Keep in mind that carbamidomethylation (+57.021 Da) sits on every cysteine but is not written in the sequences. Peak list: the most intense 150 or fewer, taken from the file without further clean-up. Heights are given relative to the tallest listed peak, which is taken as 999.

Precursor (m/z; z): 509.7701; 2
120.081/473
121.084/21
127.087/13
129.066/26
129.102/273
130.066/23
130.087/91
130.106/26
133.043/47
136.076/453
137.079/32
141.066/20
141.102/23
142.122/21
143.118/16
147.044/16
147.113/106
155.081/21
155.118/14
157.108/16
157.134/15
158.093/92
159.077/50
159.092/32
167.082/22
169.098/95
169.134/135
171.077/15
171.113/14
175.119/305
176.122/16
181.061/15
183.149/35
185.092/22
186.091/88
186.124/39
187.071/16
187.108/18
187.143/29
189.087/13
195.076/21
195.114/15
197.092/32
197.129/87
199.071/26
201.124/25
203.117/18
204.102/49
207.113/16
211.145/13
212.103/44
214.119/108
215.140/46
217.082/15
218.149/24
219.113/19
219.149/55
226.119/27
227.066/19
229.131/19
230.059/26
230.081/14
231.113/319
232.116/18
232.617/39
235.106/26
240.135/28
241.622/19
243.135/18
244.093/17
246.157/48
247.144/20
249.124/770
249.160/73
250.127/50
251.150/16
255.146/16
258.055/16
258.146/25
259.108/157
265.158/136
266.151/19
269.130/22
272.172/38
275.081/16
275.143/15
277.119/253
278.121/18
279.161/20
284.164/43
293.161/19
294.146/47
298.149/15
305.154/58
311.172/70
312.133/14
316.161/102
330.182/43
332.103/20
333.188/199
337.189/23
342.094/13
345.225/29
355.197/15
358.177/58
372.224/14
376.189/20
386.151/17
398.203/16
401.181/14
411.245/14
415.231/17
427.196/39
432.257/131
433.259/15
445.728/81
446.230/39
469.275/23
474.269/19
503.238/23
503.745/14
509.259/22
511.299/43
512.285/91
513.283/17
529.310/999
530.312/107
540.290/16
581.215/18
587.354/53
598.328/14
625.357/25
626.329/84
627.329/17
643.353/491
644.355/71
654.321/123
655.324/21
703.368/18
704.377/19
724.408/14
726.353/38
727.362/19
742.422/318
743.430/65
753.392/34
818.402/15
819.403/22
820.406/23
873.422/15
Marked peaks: y1+ +R (175.12); y2+ +A (246.16); y3+ +S (333.19); y4+ +V (432.26); y5+ +P (529.31); y5++ (265.16); y6+ +N (643.35); y7+ +V (742.42); b2+ +EF (277.12); b3+ +V (376.19); y1-H2O+ (157.11); y1-NH3+ (158.09); y2-NH3+ (229.13); y3-NH3+ (316.16); y4-NH3+ (415.23); y5-NH3+ (512.29); y6-NH3+ (626.33); y7-H2O+ (724.41); b2-H2O+ (259.11); b3-H2O+ (358.18); a2+ (249.12); int. SA-H2O (141.07); int. SA (159.08); int. VS-H2O (169.10); int. PV-CO (169.13); int. VN-CO (186.12); int. VS (187.11); int. PV (197.13); int. NP (212.10); int. VN (214.12); int. FV-CO (219.15); int. VSA-H2O (240.14); int. FV (247.14); int. VSA (258.15); int. VNP (311.17); int. PVSA (355.20); int. NPVS (398.20); immonium F (120.08); immonium F isotope (121.08); y1+ isotope (176.12); a2+ isotope (250.13); b2+ isotope (278.12); y4+ isotope (433.26); y5-NH3+ isotope (513.28); y5+ isotope (530.31); y6-NH3+ isotope (627.33); y6+ isotope (644.36); y7+ isotope (743.43)
Top hit: EFVNPVSAR
Estimated confidence: 99%
PTMs: none
Calculated monoisotopic mass: 1017.5243 Da
Precursor error: +1.3 ppm
Matched intensity: 61%
Cleavages seen: 7 of 8
Order not shown by the fragments: E1-F2

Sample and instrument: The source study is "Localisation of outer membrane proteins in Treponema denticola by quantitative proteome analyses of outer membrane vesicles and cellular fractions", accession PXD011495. The analysed material came from Treponema denticola ATCC 35405. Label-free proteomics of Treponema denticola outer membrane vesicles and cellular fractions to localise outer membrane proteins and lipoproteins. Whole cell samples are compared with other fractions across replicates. Sample conditions: strain: ATCC 35405. Proteolysis was carried out with trypsin. Acquired on Q Exactive with HCD.